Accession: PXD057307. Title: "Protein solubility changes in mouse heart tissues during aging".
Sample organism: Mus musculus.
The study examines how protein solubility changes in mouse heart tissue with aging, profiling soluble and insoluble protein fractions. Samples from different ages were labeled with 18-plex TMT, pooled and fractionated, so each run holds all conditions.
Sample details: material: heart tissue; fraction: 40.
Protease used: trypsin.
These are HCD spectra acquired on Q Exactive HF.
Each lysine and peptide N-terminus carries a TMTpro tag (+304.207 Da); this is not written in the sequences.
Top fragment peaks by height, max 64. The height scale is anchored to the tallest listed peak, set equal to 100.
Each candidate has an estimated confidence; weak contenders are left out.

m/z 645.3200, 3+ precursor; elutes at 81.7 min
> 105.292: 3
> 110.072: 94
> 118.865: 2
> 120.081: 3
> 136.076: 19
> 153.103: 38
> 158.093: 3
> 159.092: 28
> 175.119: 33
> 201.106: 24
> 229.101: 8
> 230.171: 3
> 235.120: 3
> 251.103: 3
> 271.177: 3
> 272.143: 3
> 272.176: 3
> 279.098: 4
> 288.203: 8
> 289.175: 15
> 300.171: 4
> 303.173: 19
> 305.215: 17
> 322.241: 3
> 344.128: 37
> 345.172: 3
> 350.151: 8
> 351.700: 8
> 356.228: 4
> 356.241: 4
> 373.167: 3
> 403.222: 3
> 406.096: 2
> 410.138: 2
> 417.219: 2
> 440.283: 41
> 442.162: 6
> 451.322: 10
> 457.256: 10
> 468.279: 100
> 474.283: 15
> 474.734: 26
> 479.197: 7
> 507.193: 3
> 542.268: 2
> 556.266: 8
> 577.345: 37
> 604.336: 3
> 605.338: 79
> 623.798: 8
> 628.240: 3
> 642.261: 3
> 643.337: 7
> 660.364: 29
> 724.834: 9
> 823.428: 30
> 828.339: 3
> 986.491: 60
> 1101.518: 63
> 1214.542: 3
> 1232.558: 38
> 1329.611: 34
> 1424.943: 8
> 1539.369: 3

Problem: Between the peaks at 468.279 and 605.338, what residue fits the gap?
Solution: Spacing 137.059 -> histidine (H), residue mass 137.059.

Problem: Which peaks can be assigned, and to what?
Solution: 110.072 = imm(H), 136.076 = imm(Y), 158.093 = y1-NH3, 159.092 = imm(W), 175.119 = y1, 201.106 = internal-PM-CO, 229.101 = internal-PM, 235.120 = internal-HP, 251.103 = internal-DY-CO, 271.177 = y2-NH3, 272.176 = internal-WL-CO, 279.098 = internal-DY, 288.203 = y2, 300.171 = internal-WL, 303.173 = b2++, 305.215 = tag ion, 344.128 = internal-PMD, 345.172 = internal-WW-CO, 350.151 = internal-YW, 351.700 = b3++, 373.167 = internal-WW, 410.138 = internal-MDY, 417.219 = b4++, 440.283 = a1, 442.162 = internal-DYY, 457.256 = y3-NH3, 468.279 = b1, 474.283 = y3, 474.734 = b5++, 507.193 = internal-PMDY, 556.266 = b6++, 577.345 = a2, 605.338 = b2, 628.240 = internal-DYYW, 643.337 = y4-NH3, 660.364 = y4, 724.834 = y10-H2O++, 823.428 = y5, 986.491 = y6, 1101.518 = y7, 1214.542 = y8-H2O, 1232.558 = y8, 1329.611 = y9

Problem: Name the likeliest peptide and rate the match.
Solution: YHPMDYYWWLR - 0.99

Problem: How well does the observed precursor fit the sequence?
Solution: Theory gives m/z 645.3175; the error is then +3.9 ppm.

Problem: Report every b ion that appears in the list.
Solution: b1, b2, b3, b4, b5 and b6.

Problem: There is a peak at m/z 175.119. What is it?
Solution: Peak at m/z 175.119, assigned y1: the last residue (R), charge 1+.